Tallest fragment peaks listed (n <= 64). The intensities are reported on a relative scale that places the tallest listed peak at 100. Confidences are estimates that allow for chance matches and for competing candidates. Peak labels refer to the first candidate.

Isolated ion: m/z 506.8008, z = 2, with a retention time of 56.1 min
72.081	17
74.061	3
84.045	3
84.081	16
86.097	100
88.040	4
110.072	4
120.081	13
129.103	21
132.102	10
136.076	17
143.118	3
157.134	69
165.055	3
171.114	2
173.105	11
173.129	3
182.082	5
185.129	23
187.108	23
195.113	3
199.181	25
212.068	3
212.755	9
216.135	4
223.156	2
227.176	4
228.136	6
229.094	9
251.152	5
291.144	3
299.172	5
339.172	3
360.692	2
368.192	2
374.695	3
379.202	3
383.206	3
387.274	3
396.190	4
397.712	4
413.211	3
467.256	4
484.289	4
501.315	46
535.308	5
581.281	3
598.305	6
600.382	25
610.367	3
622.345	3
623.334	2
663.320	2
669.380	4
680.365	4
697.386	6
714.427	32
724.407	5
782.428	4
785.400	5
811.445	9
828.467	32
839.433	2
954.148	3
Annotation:
132.102 → y1
387.274 → y3
501.315 → y4
600.382 → y5
714.427 → y6
828.467 → y7
185.129 → b2
299.172 → b3
413.211 → b4
782.428 → b7
484.289 → y4-NH3
811.445 → y7-NH3
396.190 → b4-NH3
383.206 → b7-NH3++
157.134 → a2
228.136 → internal LN
229.094 → internal NN
72.081 → imm. V
86.097 → imm. L/I
First choice: ALNNVNRVL
Est. probability: 0.99
Molecular formula: C43H77N15O13
Theoretical neutral mass: 1011.5825 Da
Mass error: +4.5 ppm
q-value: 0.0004
Protein: Utrophin (UTRN, P46939)
Organism: Homo sapiens
Measured neutral mass: 1011.587 Da
Residues whose order the peaks leave open: A1-L2

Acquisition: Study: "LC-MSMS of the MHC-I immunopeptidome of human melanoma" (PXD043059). The sample originates from Homo sapiens. Experimental condition: extract: MHC class I immunoprecipitated peptides. The peptides were not produced by a protease digestion step. The peptides were measured on orbitrap.